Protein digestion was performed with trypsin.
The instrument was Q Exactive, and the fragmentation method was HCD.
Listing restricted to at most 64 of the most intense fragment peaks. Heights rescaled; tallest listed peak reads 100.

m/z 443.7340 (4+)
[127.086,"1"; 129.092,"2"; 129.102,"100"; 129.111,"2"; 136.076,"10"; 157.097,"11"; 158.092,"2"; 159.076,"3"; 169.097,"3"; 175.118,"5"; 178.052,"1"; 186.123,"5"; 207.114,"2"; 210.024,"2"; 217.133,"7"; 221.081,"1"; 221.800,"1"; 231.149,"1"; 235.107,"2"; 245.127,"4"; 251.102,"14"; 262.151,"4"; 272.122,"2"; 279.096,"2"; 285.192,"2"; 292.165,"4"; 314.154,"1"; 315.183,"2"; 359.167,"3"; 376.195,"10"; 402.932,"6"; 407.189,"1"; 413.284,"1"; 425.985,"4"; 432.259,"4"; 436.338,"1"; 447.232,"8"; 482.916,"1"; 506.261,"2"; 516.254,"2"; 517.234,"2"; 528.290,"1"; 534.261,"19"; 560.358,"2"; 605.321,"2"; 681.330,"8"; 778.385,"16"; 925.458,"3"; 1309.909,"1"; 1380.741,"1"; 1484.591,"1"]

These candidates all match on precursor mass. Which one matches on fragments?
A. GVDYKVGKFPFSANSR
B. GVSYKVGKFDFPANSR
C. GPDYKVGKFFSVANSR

Option A.

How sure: confident
Identified fragments:
* 129.102 = a2
* 534.261 = y5
* 778.385 = y7
* 251.102 = DY-CO internal
* 157.097 = b2
* 376.195 = y3
* 136.076 = immonium Y
* 447.232 = y4
* 681.330 = y6
* 175.118 = y1
* 186.123 = GK internal
* 262.151 = y2
* 432.259 = VGKF internal
* 245.127 = y2-NH3
* 292.165 = YK internal
* 159.076 = SA internal
* 925.458 = y8
* 359.167 = y3-NH3
* 279.096 = DY internal
* 506.261 = VDYK internal
* 285.192 = KVG internal
* 516.254 = y5-H2O
* 605.321 = y11++
* 158.092 = y1-NH3
* 207.114 = FS-CO internal
* 517.234 = y5-NH3
* 272.122 = b3
* 235.107 = FS internal
* 413.284 = KVGK internal
* 407.189 = DYK internal